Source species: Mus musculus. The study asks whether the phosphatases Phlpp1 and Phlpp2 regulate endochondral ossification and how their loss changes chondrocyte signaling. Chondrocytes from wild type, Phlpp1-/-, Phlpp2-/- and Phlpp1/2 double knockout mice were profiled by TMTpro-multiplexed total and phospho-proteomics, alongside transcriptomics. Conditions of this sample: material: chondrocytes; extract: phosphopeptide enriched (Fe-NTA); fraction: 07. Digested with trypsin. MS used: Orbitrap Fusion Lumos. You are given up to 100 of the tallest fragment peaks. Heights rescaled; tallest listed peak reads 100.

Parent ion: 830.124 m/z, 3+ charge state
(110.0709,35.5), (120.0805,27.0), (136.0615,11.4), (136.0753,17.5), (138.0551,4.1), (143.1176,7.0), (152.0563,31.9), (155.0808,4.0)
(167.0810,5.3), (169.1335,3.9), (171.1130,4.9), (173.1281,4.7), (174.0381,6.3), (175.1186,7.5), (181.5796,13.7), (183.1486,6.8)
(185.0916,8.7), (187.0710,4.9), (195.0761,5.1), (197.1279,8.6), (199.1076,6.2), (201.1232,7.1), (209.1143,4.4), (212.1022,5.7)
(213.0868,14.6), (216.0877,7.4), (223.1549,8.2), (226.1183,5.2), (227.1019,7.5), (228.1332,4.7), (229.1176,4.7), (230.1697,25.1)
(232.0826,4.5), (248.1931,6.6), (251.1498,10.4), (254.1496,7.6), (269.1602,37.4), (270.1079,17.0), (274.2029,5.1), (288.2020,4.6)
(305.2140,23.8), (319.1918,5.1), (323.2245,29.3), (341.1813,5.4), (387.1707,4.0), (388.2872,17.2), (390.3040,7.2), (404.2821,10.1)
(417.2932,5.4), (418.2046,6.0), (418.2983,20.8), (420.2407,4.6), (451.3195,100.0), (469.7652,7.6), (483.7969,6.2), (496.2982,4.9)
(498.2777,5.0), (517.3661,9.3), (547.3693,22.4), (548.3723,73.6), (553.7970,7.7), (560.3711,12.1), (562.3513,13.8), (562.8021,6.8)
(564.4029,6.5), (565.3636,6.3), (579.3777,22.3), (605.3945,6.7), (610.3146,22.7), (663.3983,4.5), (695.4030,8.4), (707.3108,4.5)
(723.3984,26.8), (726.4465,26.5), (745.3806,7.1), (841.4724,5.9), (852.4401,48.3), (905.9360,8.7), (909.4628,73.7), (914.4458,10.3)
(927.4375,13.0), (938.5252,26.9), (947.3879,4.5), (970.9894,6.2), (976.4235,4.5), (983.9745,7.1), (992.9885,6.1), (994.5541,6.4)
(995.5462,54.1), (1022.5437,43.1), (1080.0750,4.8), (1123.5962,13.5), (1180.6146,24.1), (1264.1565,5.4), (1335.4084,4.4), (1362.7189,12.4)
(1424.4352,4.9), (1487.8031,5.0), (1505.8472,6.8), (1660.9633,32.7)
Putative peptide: [TMTpro]-SW[Dioxidation]IEGLTGLSIGPDFQK[TMTpro], probability 90%
Source protein: Calponin-2 (Cnn2, Q08093) | Species: Mus musculus
Ions assigned: 120.0805 [immonium F]; 143.1176 [int. GL-CO]; 155.0808 [int. GP]; 171.1130 [int. GL]; 173.1281 [int. LS-CO]; 185.0916 [int. PD-CO]; 187.0710 [int. EG]; 201.1232 [int. LS]; 213.0868 [int. PD]; 270.1079 [int. GPD]; 305.2140 [cleaved tag]; 451.3195 [y1]; 469.7652 [y5++]; 498.2777 [y6++]; 562.3513 [y2-NH3]; 579.3777 [y2]; 610.3146 [b2]; 695.4030 [a3]; 723.3984 [b3]; 726.4465 [y3]; 841.4724 [y4]; 852.4401 [b4]; 909.4628 [b5]; 938.5252 [y5]; 994.5541 [a6]; 995.5462 [y6]; 1022.5437 [b6]; 1123.5962 [b7]; 1180.6146 [b8]; 1362.7189 [b10-H2O]